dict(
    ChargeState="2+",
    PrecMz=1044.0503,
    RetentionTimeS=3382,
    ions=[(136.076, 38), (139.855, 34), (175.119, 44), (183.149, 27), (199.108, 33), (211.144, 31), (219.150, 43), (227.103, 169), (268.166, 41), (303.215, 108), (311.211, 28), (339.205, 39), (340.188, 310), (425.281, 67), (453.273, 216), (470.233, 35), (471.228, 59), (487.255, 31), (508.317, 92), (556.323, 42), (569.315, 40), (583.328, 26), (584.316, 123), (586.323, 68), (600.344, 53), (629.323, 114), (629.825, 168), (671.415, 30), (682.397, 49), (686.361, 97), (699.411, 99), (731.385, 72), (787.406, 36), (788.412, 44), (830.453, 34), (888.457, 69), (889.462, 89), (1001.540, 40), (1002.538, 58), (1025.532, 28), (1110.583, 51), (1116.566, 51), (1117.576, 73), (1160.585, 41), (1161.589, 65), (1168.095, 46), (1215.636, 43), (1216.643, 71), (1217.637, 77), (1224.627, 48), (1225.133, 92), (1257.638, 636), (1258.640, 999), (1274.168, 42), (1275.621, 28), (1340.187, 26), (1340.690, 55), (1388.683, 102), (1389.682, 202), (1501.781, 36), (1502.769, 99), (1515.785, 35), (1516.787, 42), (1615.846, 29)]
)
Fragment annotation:
175.119,y1
1160.585,y10
1257.638,y11
629.323,y11++
1388.683,y12
586.323,b5
699.411,b6
830.453,b7
219.150,a2
671.415,a6
340.188,int PEL
453.273,int PELL
471.228,int PLME
584.316,int PELLM
629.825,y11++ iso1
Top hit: FVPELLMPPLMEIEAAMR (prob. 0.90)
Mods: none; Formula: C95H155N21O25S3; Monoisotopic mass: 2086.0665 Da; Error: +9.4 ppm; Backbone bonds with an ion: 5 of 17; Observed mass: 2086.086 Da; Order not fixed by the main ion series: F1-L5, P9-M17
Further peaks fit a co-eluting peptide: IAGPLMVIDGIEGIAYGEIVDITTPNGDKR [z=3] - y2 303.215, b4 339.205, b6 583.328, b7 682.397, y6 686.361, y7 787.406, y8 888.457, y9 1001.540, y10 1116.566, y11 1215.636

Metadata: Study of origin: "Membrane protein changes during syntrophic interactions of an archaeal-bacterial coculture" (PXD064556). Organisms in this study: Nitratidesulfovibrio vulgaris str. Hildenborough and Methanococcus maripaludis S2. Conditions of this sample: material: whole cells; medium: CCMA medium, anaerobic, 37 °C; time: stationary phase. Peptides were produced with trypsin as the protease. Data were collected with HCD fragmentation on Orbitrap Exploris 480.